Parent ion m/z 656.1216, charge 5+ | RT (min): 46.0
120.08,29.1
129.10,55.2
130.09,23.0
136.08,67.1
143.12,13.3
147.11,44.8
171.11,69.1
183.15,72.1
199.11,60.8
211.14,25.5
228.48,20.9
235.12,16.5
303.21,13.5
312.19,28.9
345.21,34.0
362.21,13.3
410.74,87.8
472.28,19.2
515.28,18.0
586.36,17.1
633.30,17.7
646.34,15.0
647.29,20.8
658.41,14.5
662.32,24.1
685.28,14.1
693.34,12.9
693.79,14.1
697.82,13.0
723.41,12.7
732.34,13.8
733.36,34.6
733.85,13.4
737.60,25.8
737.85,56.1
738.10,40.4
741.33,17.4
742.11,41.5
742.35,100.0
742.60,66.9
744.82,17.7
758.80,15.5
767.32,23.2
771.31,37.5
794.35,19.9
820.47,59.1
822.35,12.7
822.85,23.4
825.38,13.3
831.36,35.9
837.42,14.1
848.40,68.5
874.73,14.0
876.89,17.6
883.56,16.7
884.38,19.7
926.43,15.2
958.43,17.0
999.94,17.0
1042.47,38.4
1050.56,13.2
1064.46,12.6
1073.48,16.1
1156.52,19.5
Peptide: TPLPTVNERDTENHTSVDGYTEPHIQPTK, high, 90%
Backbone bonds with an ion: 9 of 28
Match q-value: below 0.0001
Protein match: Serine/threonine-protein kinase MARK1 (MARK1, Q9P0L2)
Location: 5-33
Species: Homo sapiens
Precursor neutral mass: 3275.572 Da
Peak labels:
  147.11 y1
  345.21 y3
  586.36 y5
  362.21 y6(2+)
  820.47 y7
  410.74 y7(2+)
  1050.56 y9
  693.34 y12(2+)
  199.11 b2
  312.19 b3
  129.10 y1-H2O
  130.09 y1-NH3
  171.11 a2
  136.08 imm. Y

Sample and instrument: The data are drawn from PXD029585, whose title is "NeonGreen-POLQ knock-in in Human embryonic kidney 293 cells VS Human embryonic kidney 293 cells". The analysed material came from Homo sapiens. The sample: strain: HEK-293T; material: nuclear extract; extract: mNeonGreen-Trap immunoprecipitation. The protein sample was treated with trypsin for digestion. The peptide ions were fragmented by HCD; the mass spectrometer was Orbitrap Exploris 480.